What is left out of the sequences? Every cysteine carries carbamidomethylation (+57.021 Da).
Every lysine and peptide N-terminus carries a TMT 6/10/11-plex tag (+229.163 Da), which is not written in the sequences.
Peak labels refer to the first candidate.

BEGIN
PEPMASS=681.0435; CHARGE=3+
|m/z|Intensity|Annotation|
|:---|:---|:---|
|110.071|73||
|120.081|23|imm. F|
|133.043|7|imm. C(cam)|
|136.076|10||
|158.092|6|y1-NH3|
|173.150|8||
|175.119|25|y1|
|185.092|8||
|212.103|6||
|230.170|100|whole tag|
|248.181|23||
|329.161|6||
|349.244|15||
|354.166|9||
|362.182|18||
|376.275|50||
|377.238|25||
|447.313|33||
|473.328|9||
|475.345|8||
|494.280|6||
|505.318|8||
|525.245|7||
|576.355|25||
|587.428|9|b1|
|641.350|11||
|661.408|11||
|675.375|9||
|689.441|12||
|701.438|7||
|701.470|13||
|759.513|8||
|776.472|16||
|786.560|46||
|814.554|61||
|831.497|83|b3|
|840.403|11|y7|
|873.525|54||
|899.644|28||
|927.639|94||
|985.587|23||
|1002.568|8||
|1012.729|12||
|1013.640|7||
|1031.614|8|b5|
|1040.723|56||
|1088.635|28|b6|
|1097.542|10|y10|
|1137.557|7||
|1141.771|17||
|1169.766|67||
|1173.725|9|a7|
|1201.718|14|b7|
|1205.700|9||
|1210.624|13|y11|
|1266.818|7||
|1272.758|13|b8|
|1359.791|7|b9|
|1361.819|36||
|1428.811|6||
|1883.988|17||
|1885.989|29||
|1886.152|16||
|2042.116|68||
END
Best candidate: KEDISGIASCVFTR, 99%
Modifications: only the fixed ones
Calculated mass: 2040.1080 Da
Measured neutral mass: 2040.109 Da

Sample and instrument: Biological source: Homo sapiens. Experimental condition: material: esophageal biopsy; multiplexed: Barrett's esophagus, paired adjacent normal and non-Barrett's control biopsies. Proteolysis: trypsin. The mass spectrometer used for acquisition was Q Exactive HF-X. These are deconvoluted peaks, so an ion of higher charge, the precursor included, can appear at its 1+ m/z.